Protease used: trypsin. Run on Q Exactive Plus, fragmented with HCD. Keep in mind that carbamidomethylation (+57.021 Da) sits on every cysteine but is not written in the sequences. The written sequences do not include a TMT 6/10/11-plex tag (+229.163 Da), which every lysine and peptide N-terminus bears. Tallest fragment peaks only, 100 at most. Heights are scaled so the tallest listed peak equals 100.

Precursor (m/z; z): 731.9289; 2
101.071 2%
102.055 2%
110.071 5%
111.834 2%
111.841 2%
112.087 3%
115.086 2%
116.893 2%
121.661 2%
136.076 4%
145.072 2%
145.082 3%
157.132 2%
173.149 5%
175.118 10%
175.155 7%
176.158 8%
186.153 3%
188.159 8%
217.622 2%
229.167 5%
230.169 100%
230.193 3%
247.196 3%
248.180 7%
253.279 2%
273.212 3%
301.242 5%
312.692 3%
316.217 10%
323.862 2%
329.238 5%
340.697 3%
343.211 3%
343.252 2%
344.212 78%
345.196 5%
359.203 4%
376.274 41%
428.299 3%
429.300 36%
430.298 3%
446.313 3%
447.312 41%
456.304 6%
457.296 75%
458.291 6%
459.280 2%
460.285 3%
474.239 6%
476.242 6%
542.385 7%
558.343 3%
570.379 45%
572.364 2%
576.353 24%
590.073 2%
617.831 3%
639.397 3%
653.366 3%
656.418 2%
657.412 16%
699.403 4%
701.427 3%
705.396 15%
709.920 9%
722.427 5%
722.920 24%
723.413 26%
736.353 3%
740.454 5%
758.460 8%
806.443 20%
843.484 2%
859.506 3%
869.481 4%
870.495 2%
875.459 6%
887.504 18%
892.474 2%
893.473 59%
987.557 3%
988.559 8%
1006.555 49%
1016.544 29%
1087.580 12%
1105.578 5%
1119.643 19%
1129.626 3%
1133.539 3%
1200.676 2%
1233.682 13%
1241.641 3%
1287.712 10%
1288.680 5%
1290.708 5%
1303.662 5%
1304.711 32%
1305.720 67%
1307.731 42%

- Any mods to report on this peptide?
  No modification to report.

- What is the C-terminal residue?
  Lysine (K).

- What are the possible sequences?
  NIISTEEAK
Match confidence: firm, 99%
Other contenders: none

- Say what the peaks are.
  * 376.274 = y1 +K
* 447.312 = y2 +A
* 576.353 = y3 +E
* 705.396 = y4 +E
* 806.443 = y5 +T
* 893.473 = y6 +S
* 1006.555 = y7 +I
* 1119.643 = y8 +I
* 344.212 = b1 +N
* 457.296 = b2 +I
* 570.379 = b3 +I
* 657.412 = b4 +S
* 758.460 = b5 +T
* 887.504 = b6 +E
* 1016.544 = b7 +E
* 1087.580 = b8 +A
* 558.343 = y3-H2O
* 875.459 = y6-H2O
* 639.397 = b4-H2O
* 740.454 = b5-H2O
* 316.217 = a1
* 429.300 = a2
* 542.385 = a3
* 859.506 = a6
* 722.920 = prec-H2O²⁺
* 723.413 = prec-NH3²⁺
* 102.055 = imm E
* 230.169 = intact tag

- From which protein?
  Chromosome 9 open reading frame 78 (C9orf78, F1P4D4), residues 186 to 194.

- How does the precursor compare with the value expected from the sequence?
  The theoretical value, m/z 731.9295, yields a relative error of -0.8 ppm.